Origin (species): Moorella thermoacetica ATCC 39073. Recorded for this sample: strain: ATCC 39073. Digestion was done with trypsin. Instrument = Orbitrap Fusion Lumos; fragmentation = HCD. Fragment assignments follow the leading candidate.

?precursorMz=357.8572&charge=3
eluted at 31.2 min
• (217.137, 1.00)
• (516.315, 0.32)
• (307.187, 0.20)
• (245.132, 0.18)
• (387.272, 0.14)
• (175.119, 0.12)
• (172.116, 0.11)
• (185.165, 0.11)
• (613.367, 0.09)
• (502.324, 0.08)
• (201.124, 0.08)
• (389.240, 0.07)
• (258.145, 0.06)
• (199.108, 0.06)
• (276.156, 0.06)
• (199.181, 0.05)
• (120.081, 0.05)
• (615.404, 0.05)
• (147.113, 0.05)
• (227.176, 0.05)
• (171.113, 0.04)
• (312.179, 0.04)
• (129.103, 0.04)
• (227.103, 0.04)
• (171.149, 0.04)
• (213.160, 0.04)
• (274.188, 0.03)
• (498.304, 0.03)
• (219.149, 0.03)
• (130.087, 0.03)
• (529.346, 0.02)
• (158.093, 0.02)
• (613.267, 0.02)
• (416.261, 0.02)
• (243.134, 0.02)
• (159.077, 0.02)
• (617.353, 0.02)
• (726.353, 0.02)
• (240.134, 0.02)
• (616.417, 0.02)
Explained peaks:
516.315 → b5
175.119 → y1
120.081 → imm(F)
312.179 → y2
498.304 → b5-H2O
219.149 → a2
158.093 → y1-NH3
613.267 → y5
726.353 → y6
Suggested sequence: VFVLGEDHR (95%)
Elemental formula: C48H74N14O14; Error: -1.0 ppm; Bond coverage: 5 of 8